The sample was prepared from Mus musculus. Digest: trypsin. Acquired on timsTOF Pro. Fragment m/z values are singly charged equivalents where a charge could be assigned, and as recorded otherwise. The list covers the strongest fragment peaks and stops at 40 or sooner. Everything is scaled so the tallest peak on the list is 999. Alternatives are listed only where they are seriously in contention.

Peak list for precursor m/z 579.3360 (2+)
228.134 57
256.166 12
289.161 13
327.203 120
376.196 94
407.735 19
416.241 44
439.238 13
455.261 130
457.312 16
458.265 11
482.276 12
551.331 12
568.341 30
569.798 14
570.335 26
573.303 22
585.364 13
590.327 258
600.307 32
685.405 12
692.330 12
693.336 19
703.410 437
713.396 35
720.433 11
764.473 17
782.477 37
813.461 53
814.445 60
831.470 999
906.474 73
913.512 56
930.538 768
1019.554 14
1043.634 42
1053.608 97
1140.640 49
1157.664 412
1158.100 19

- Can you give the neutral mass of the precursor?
  Taking the proton mass 1.00728 off the m/z and then multiplying by 2 gives 1156.657 Da.

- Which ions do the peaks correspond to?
  y2 +NR = 289.161; y3 +S = 376.196; y4 +K[+86.0368] = 590.327; y5 +I = 703.410; y6 +Q = 831.470; y6 2+ = 416.241; y7 +V = 930.538; y8 +L = 1043.634; b2 +NL = 228.134; b3 +V = 327.203; b4 +Q = 455.261; b5 +I = 568.341; b6 +K[+86.0368] = 782.477; y4-NH3 = 573.303; y5-H2O = 685.405; y6-H2O = 813.461; y6-NH3 = 814.445; y7-NH3 = 913.512; b6-H2O = 764.473; parent-H2O 2+ = 570.335; parent = 1157.664

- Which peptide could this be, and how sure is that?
  NLVQIK[+86.0368]SNR
How sure: probable, 90%